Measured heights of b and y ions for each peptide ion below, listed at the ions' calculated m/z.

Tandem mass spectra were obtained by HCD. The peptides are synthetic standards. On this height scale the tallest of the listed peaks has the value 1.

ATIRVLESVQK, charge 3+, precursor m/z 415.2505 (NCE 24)
- 147.113, int 0.07 y1
- 173.092, int 0.12 b2
- 221.642, int 0.01 b4^2+
- 231.140, int 0.01 y4^2+
- 271.176, int 0.02 b5^2+
- 275.171, int 0.04 y2
- 327.719, int 0.02 b6^2+
- 352.203, int 0.01 y6^2+
- 374.240, int 0.03 y3
- 392.240, int 0.01 b7^2+
- 442.277, int 0.03 b4
- 461.272, int 0.14 y4
- 479.788, int 0.10 y8^2+
- 536.330, int 1.00 y9^2+
- 541.346, int 0.10 b5
- 586.854, int 0.58 y10^2+
- 590.314, int 0.18 y5
- 654.430, int 0.04 b6
- 703.398, int 0.03 y6
- 783.472, int 0.02 b7
- 870.504, int 0.02 b8

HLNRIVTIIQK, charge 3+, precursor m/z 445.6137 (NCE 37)
- 147.113, int 1.00 y1
- 251.150, int 0.14 b2
- 261.151, int 0.14 b4^2+
- 275.171, int 0.04 y2
- 317.693, int 0.08 b5^2+
- 365.193, int 0.05 b3
- 367.227, int 0.26 b6^2+
- 388.255, int 0.02 y3
- 417.751, int 0.68 b7^2+
- 474.293, int 0.11 b8^2+
- 521.294, int 0.06 b4
- 599.388, int 0.02 y10^2+
- 634.378, int 0.04 b5
- 733.447, int 0.03 b6
- 834.494, int 0.24 b7
- 947.578, int 0.18 b8

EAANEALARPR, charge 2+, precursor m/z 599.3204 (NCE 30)
- 175.119, int 0.17 y1
- 201.087, int 0.21 b2
- 272.124, int 0.07 b3
- 272.172, int 0.41 y2
- 342.219, int 0.36 y6^2+
- 386.167, int 0.12 b4
- 406.741, int 0.08 y7^2+
- 428.273, int 0.07 y3
- 463.762, int 0.26 y8^2+
- 499.281, int 0.48 y9^2+
- 515.210, int 0.09 b5
- 534.799, int 1.00 y10^2+
- 586.247, int 0.07 b6
- 612.394, int 0.20 y5
- 683.431, int 0.28 y6
- 812.474, int 0.09 y7
- 926.469, int 0.34 b9
- 997.554, int 0.03 y9
- 1023.522, int 0.08 b10

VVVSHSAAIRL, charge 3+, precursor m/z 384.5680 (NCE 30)
- 132.102, int 0.01 y1
- 199.144, int 0.26 b2
- 288.203, int 0.04 y2
- 384.230, int 0.78 y7^2+
- 401.287, int 0.05 y3
- 427.746, int 0.60 y8^2+
- 472.324, int 0.15 y4
- 477.280, int 0.42 y9^2+
- 526.814, int 0.22 y10^2+
- 543.361, int 0.35 y5
- 630.393, int 1.00 y6
- 767.452, int 0.14 y7
- 854.484, int 0.22 y8
- 953.553, int 0.01 y9

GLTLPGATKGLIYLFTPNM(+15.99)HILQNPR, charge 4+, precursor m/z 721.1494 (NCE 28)
- 171.113, int 0.09 b2
- 175.119, int 0.01 y1
- 272.160, int 0.40 b3
- 385.245, int 0.06 b4
- 412.549, int 0.01 y10^3+
- 439.254, int 0.01 y7^2+
- 482.297, int 0.01 b5
- 495.254, int 0.01 y12^3+
- 505.306, int 0.01 b11^2+
- 512.771, int 0.01 y8^2+
- 514.273, int 0.02 y4
- 532.949, int 0.01 y13^3+
- 561.848, int 0.01 b12^2+
- 569.793, int 0.01 y9^2+
- 618.319, int 0.31 y10^2+
- 627.357, int 0.06 y5
- 643.379, int 0.02 b13^2+
- 668.843, int 0.14 y11^2+
- 699.921, int 0.01 b14^2+
- 724.398, int 0.01 y18^3+
- 740.441, int 0.03 y6
- 742.377, int 0.19 y12^2+
- 758.081, int 0.01 y19^3+
- 781.760, int 0.01 y20^3+
- 798.919, int 0.09 y13^2+
- 800.767, int 0.05 y21^3+
- 833.118, int 1.00 y22^3+
- 839.499, int 0.01 b9
- 870.809, int 0.05 b24^3+
- 870.812, int 0.05 y23^3+
- 877.500, int 0.02 y7
- 880.451, int 0.11 y14^2+
- 896.520, int 0.01 b10
- 904.495, int 0.05 y24^3+
- 936.993, int 0.03 y15^2+
- 993.535, int 0.01 y16^2+
- 1009.604, int 0.03 b11
- 1022.046, int 0.04 y17^2+
- 1024.536, int 0.01 y8
- 1086.093, int 0.01 y18^2+
- 1122.688, int 0.03 b12
- 1200.646, int 0.01 y21^2+
- 1235.631, int 0.04 y10
- 1249.173, int 0.01 y22^2+
- 1285.751, int 0.01 b13
- 1336.679, int 0.01 y11

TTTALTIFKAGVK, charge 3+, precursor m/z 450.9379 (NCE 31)
- 147.113, int 0.54 y1
- 203.103, int 0.58 b2
- 303.203, int 0.05 y3
- 325.205, int 0.11 y6^2+
- 374.240, int 0.36 y4
- 381.747, int 0.14 y7^2+
- 432.271, int 0.39 y8^2+
- 488.813, int 0.59 y9^2+
- 502.335, int 0.37 y5
- 524.332, int 0.39 y10^2+
- 574.856, int 0.50 y11^2+
- 625.379, int 0.09 y12^2+
- 649.403, int 0.96 y6
- 762.487, int 0.65 y7
- 863.535, int 1.00 y8
- 976.619, int 0.40 y9
- 1047.656, int 0.11 y10

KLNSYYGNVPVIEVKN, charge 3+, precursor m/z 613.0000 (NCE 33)
- 133.061, int 0.36 y1
- 242.186, int 0.06 b2
- 261.156, int 0.38 y2
- 301.679, int 0.02 y5^2+
- 356.229, int 0.07 b3
- 360.224, int 0.30 y3
- 385.198, int 0.03 b6^2+
- 399.740, int 0.80 y7^2+
- 413.708, int 0.04 b7^2+
- 443.261, int 0.06 b4
- 449.274, int 0.03 y8^2+
- 470.730, int 0.05 b8^2+
- 489.267, int 0.23 y4
- 520.264, int 0.12 b9^2+
- 602.351, int 0.53 y5
- 606.325, int 0.30 b5
- 701.419, int 0.18 y6
- 741.385, int 0.05 y13^2+
- 769.388, int 0.21 b6
- 798.472, int 1.00 y7
- 826.409, int 0.31 b7
- 940.452, int 0.87 b8
- 1039.521, int 0.27 b9

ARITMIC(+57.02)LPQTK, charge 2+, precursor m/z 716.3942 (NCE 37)
- 147.113, int 0.37 y1
- 228.146, int 0.08 b2
- 248.160, int 0.66 y2
- 341.230, int 0.02 b3
- 343.705, int 0.05 b6^2+
- 376.219, int 0.06 y3
- 423.720, int 0.13 b7^2+
- 442.277, int 0.08 b4
- 473.272, int 0.81 y4
- 573.318, int 0.34 b5
- 586.356, int 0.07 y5
- 686.402, int 0.69 b6
- 746.387, int 0.06 y6
- 846.432, int 1.00 b7
- 859.471, int 0.04 y7
- 959.516, int 1.00 b8
- 990.511, int 0.04 y8
- 1091.559, int 0.04 y9
- 1184.628, int 0.23 b10
- 1285.676, int 0.04 b11

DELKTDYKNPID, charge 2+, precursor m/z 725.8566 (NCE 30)
- 245.077, int 0.63 b2
- 247.129, int 0.09 y2
- 344.182, int 1.00 y3
- 358.161, int 0.18 b3
- 458.225, int 0.20 y4
- 486.256, int 0.04 b4
- 497.248, int 0.06 b8^2+
- 547.280, int 0.19 y9^2+
- 554.269, int 0.18 b9^2+
- 586.320, int 0.09 y5
- 587.304, int 0.12 b5
- 602.796, int 0.42 b10^2+
- 603.822, int 0.19 y10^2+
- 659.338, int 0.34 b11^2+
- 668.343, int 0.09 y11^2+
- 702.330, int 0.23 b6
- 749.383, int 0.14 y6
- 864.410, int 0.11 y7
- 865.394, int 0.18 b7
- 965.457, int 0.31 y8
- 993.489, int 0.22 b8
- 1093.552, int 0.13 y9
- 1107.532, int 0.28 b9
- 1206.636, int 0.03 y10

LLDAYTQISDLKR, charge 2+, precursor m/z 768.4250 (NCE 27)
- 175.119, int 0.17 y1
- 227.175, int 0.28 b2
- 303.214, int 0.08 y2
- 342.202, int 0.48 b3
- 413.239, int 0.29 b4
- 416.298, int 0.17 y3
- 430.253, int 0.01 y7^2+
- 480.777, int 0.08 y8^2+
- 531.325, int 0.10 y4
- 562.309, int 0.13 y9^2+
- 576.303, int 0.13 b5
- 597.828, int 0.33 y10^2+
- 618.357, int 0.50 y5
- 655.341, int 0.73 y11^2+
- 677.350, int 0.07 b6
- 711.883, int 0.28 y12^2+
- 731.441, int 0.41 y6
- 805.409, int 0.10 b7
- 859.500, int 0.42 y7
- 918.493, int 0.08 b8
- 960.547, int 1.00 y8
- 1005.525, int 0.01 b9
- 1120.552, int 0.02 b10
- 1123.611, int 0.51 y9
- 1194.648, int 0.19 y10
- 1233.636, int 0.02 b11
- 1309.675, int 0.56 y11
- 1361.731, int 0.01 b12
- 1422.759, int 0.02 y12

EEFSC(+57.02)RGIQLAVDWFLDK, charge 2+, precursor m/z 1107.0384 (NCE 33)
- 147.113, int 0.16 y1
- 259.092, int 0.05 b2
- 262.140, int 0.35 y2
- 375.224, int 0.27 y3
- 522.292, int 0.22 y4
- 554.248, int 0.13 b9^2+
- 610.790, int 0.10 b10^2+
- 646.309, int 0.07 b11^2+
- 695.843, int 0.05 b12^2+
- 708.372, int 0.26 y5
- 753.356, int 0.06 b13^2+
- 809.325, int 0.04 b6
- 823.398, int 0.16 y6
- 846.396, int 0.08 b14^2+
- 919.930, int 0.04 b15^2+
- 922.467, int 0.07 y7
- 977.996, int 0.06 y16^2+
- 979.430, int 0.11 b8
- 993.504, int 0.06 y8
- 1042.517, int 0.03 y17^2+
- 1106.588, int 0.40 y9
- 1107.489, int 0.14 b9
- 1220.573, int 0.14 b10
- 1291.610, int 0.20 b11
- 1390.678, int 0.17 b12
- 1505.705, int 1.00 b13
- 1691.785, int 0.12 b14
- 1838.853, int 0.11 b15
- 1951.937, int 0.06 b16